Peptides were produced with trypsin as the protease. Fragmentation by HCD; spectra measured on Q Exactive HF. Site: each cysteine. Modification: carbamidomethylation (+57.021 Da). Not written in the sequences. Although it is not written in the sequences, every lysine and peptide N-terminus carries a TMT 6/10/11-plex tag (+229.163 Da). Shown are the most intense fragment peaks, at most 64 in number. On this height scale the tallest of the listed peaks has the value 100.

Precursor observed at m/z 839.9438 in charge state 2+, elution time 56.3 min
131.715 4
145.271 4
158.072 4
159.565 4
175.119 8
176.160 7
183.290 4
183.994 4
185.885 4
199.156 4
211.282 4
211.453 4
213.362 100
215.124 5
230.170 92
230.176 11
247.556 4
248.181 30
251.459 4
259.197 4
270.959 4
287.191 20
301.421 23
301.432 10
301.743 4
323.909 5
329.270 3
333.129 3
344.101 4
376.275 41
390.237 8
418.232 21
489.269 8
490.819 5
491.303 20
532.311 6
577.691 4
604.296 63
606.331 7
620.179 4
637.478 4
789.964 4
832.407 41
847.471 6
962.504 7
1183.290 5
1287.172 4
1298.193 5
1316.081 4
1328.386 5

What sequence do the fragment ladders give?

A precursor at m/z 839.9438 with charge 2+ means a neutral mass of 1677.873 Da.

y series, read from the C-terminus, beginning at water plus a proton (19.018):
y1 376.275: +357.257 = K(+229.16)
y2 491.303: +115.028 = D
y3 606.331: +115.028 = D
y5 847.471: +241.140 = a gap (could be L/I + Q, in either order)
y6 962.504: +115.033 = D
MH+ minus the last y ion: 716.38 = unidentified residues

We read the b series from the N-terminus, starting from a proton (1.007):
b1 287.191: +286.184 = G with the terminal +229.16
b2 418.232: +131.041 = M
b3 489.269: +71.037 = A
b4 604.296: +115.027 = D
b6 832.407: +228.111 = a gap (could be D + L/I, or E + V, or M + P, in either order)

b 604.296 plus y 962.504 differs from the neutral mass plus two protons by 113.09 = L/I

From these steps alone: GMADLD<241.140>DDK. Leu and Ile weigh the same, so both are written L.

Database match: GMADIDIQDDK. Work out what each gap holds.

241.140: IQ, 241.143 by calculation
Whole peptide: calculated 1677.865 Da, measured 1677.873.

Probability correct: 0.99
Annotated peaks: 230.170 is cleaved tag, 259.197 is a1, 287.191 is b1, 376.275 is y1, 390.237 is a2, 418.232 is b2, 489.269 is b3, 491.303 is y2, 604.296 is b4, 606.331 is y3, 832.407 is b6, 847.471 is y5, 962.504 is y6